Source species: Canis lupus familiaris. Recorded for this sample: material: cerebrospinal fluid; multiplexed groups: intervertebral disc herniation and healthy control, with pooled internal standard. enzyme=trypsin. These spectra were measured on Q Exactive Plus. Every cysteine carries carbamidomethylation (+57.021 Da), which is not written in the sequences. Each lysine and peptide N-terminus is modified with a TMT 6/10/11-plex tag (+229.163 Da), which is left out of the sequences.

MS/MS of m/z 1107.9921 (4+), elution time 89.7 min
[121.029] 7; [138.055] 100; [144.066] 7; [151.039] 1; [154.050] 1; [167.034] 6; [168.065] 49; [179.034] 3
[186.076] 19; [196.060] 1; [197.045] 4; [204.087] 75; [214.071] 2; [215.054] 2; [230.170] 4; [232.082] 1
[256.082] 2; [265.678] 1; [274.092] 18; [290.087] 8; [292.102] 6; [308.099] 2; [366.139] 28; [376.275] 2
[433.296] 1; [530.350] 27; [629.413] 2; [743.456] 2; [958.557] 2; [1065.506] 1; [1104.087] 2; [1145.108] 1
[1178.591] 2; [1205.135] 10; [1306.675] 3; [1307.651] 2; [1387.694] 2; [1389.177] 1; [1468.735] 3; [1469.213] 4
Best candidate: N[Glycan:HexNAc4Hex5NeuAc1NeuGc1]SSLCALCIGSANVPGK picked at isotope +2 (confidence 0.90)
Explained intensity: 89% | Bonds covered: 6 of 16
Fragment assignments: 138.055 (ox HexNAc fragment) | 204.087 (ox HexNAc) | 168.065 (ox HexNAc-2H2O) | 366.139 (ox HexHexNAc) | 530.350 (y3) | 186.076 (ox HexNAc-H2O) | 274.092 (ox NeuAc-H2O) | 1205.135 (Y1 2+) | 290.087 (ox NeuGc-H2O) | 144.066 (ox HexNAc fragment) | 292.102 (ox NeuAc) | 230.170 (cleaved tag) | 1306.675 (Y2 2+) | 1468.735 (Y4 2+) | 958.557 (y8) | 376.275 (y1) | 1387.694 (Y3 2+) | 308.099 (ox NeuGc) | 629.413 (y4) | 743.456 (y5) | 265.678 (y3 2+) | 433.296 (y2)